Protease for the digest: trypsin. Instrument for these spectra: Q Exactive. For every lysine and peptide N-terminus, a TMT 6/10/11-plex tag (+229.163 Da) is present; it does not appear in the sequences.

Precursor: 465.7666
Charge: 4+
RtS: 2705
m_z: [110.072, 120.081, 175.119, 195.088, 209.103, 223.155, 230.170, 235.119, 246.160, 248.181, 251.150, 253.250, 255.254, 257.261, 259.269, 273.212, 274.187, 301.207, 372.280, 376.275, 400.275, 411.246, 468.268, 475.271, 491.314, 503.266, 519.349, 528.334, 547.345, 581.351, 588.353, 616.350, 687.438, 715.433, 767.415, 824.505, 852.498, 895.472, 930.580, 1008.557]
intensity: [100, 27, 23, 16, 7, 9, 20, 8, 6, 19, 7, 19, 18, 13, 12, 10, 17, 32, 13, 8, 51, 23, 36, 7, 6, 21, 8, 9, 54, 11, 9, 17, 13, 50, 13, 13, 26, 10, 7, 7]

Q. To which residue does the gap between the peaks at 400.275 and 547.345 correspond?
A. Spacing 147.070 -> phenylalanine (F), residue mass 147.068.

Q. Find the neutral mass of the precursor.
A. 1859.037 Da, where the mass equals 4 times (m/z − 1.00728).

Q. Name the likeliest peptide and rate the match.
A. AVFPAHLQGELGHVR
Match confidence: very strong, 99%
Could also be: none

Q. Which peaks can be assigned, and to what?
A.
H immonium: 110.072
F immonium: 120.081
y1: 175.119
internal GH: 195.088
internal AH: 209.103
internal HL-CO: 223.155
tag ion: 230.170
internal HL: 251.150
a1: 273.212
y2: 274.187
b1: 301.207
a2: 372.280
b2: 400.275
y3: 411.246
y4: 468.268
a3: 519.349
b3: 547.345
y5: 581.351
a5: 687.438
b5: 715.433
y7: 767.415
b6: 852.498
y8: 895.472
y9: 1008.557

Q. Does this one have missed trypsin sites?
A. The peptide contains none.

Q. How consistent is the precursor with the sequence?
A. Referenced to the computed m/z of 465.7665, the error is +0.2 ppm.